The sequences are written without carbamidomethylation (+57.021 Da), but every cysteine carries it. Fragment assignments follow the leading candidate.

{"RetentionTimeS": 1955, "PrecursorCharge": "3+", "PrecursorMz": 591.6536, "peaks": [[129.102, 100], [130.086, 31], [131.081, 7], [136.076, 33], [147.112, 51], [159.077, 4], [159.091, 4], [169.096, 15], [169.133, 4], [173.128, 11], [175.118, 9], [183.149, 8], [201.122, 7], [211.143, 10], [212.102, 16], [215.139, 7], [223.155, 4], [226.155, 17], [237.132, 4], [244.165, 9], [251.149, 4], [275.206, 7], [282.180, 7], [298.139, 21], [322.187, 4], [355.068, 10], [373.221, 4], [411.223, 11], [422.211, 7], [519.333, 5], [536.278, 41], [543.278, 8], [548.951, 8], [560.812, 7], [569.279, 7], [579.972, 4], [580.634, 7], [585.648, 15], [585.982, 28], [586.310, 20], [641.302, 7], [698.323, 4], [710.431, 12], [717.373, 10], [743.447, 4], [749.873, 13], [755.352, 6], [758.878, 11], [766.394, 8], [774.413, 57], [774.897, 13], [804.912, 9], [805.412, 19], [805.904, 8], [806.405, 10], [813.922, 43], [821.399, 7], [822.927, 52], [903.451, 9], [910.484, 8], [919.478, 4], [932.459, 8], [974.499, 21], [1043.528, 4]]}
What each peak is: 147.112: y1, 275.206: y2, 519.333: y4, 717.373: y11++, 822.927: y13++, 548.951: y13+++, 226.155: b2, 641.302: b5, 755.352: b6, 749.873: b12++, 813.922: b13++, 129.102: y1-H2O, 130.086: y1-NH3, 322.187: b3-H2O, 804.912: b13-H2O++, 805.412: b13-NH3++, 585.648: p-H2O+++, 585.982: p-NH3+++, 212.102: internal PN, 215.139: internal TL, 373.221: internal PFK, 159.091: imm. W
Call: KPNWDNETLRPFKK 99%
Modified residues: none
Chemical formula: C81H125N23O22
Matched intensity: 49%
Bond coverage: 8 of 13
Protein match: RNA helicase (100119520, A0A7M7QJ42)
Protein's organism: Nasonia vitripennis
Neutral mass: 1771.939 Da
Stretches of unproven order: W4-D5, E7-R10, P11-F12

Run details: The sample originates from Nasonia vitripennis. The digestion used trypsin. The instrument in this experiment was Q Exactive HF.